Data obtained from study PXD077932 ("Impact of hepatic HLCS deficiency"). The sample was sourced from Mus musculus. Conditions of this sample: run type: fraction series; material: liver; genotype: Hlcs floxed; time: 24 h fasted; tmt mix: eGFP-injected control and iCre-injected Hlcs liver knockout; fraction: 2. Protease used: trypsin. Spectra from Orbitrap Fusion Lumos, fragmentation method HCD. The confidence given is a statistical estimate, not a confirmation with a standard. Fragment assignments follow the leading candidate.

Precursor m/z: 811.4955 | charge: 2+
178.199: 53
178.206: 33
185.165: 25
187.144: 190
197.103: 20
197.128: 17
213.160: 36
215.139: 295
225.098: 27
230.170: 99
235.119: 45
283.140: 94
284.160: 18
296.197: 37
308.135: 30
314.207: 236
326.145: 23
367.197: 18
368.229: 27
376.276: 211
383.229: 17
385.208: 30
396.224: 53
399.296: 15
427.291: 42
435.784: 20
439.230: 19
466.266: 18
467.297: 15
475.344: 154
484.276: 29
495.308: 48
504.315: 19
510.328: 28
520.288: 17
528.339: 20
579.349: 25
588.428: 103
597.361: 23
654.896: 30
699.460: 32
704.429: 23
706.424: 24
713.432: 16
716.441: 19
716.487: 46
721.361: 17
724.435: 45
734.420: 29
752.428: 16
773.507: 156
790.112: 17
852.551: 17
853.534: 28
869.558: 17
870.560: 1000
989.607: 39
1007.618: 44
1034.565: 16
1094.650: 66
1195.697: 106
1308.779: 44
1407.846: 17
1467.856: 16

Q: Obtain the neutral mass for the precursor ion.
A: 1620.976 Da, found by subtracting 1.00728 from the m/z and multiplying the difference by 2.

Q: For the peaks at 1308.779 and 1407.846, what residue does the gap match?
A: The residue mass of valine (V) is 99.068, which matches the gap of 99.067.

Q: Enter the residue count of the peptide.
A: Residue count: 13.

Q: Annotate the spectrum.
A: 376.276 (y1 +K[TMT6plex]), 475.344 (y2 +V), 588.428 (y3 +I), 716.487 (y4 +Q), 773.507 (y5 +G), 870.560 (y6 +P), 435.784 (y6 2+), 1007.618 (y7 +H), 504.315 (y7 2+), 1094.650 (y8 +S), 1195.697 (y9 +T), 1308.779 (y10 +I), 654.896 (y10 2+), 1407.846 (y11 +V), 704.429 (y11 2+), 215.139 (b2 +TI), 314.207 (b3 +V), 427.291 (b4 +I), 528.339 (b5 +T), 752.428 (b7 +SH), 1034.565 (b10 +PGQ), 699.460 (y4-NH3), 853.534 (y6-NH3), 197.128 (b2-H2O), 296.197 (b3-H2O), 510.328 (b5-H2O), 597.361 (b6-H2O), 734.420 (b7-H2O), 187.144 (a2), 399.296 (a4), 724.435 (a7), 185.165 (internal IV-CO), 197.103 (internal SH-CO), 213.160 (internal IV), 225.098 (internal SH), 235.119 (internal HP), 283.140 (internal PGQ), 308.135 (internal TSH-H2O), 326.145 (internal TSH), 396.224 (internal PGQI), 439.230 (internal ITSH), 230.170 (intact tag)

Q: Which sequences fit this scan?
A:
#1 TIVITSHPGQIVK[TMT6plex]: very strong

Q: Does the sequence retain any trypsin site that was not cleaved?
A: The peptide contains none.